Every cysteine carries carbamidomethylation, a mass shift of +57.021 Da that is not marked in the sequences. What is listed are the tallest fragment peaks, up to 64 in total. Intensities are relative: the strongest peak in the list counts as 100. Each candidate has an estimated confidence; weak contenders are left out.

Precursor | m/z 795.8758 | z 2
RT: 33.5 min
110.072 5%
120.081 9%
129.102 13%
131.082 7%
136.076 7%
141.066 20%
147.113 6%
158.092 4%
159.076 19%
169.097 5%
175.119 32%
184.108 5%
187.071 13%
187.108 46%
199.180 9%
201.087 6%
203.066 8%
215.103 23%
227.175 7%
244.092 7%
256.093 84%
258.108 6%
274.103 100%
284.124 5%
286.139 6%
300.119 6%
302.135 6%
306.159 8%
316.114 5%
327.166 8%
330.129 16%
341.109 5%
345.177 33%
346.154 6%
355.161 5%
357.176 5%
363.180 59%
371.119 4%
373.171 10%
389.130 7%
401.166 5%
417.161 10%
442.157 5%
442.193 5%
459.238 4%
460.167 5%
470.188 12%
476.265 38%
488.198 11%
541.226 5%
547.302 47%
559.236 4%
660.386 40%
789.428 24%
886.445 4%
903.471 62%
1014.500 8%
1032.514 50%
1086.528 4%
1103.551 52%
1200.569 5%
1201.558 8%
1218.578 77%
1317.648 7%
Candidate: ASDVDAENELALGMR
Confidence: near certain
Modified residues: none | Explained intensity: 90% | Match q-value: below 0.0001 | Protein: Major outer membrane protein OmpU (ompU, B6END2) | Measured neutral mass: 1589.737 Da | Residues the ladder does not order: A1-S2
Assigned peaks: b3 at 274.103; b3-H2O at 256.093; y11 at 1218.578; y8 at 903.471; y3 at 363.180; y10 at 1103.551; y9 at 1032.514; y5 at 547.302; int DV-CO at 187.108; y6 at 660.386; y4 at 476.265; a4 at 345.177; y1 at 175.119; y7 at 789.428; int DV at 215.103; b2-H2O at 141.066; b2 at 159.076; int DVD at 330.129; int DA at 187.071; b5-H2O at 470.188; b5 at 488.198; b4 at 373.171; int SDVD at 417.161; y2 at 306.159; int SD at 203.066; y11-NH3 at 1201.558; y9-H2O at 1014.500; a2 at 131.082; y12 at 1317.648; int EN at 244.092; int AE at 201.087; int VDA at 286.139; int SDV at 302.135; y3-NH3 at 346.154; int DAE at 316.114; int NEL at 357.176; b6-H2O at 541.226; y11-H2O at 1200.569; int SDV-H2O at 284.124; b4-H2O at 355.161; int DVDA at 401.166; y4-NH3 at 459.238; y1-NH3 at 158.092; y8-NH3 at 886.445; y10-NH3 at 1086.528; b6 at 559.236

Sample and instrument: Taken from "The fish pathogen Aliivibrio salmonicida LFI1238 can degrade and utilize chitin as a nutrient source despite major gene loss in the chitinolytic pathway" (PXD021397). The origin of the sample is Aliivibrio salmonicida LFI1238. Conditions of this sample: strain: LFI1238; medium: minimal medium with 1% beta-chitin as sole carbon source; time: mid-exponential phase. Digestion of the proteins employed trypsin. Spectra from Q Exactive, fragmentation method HCD.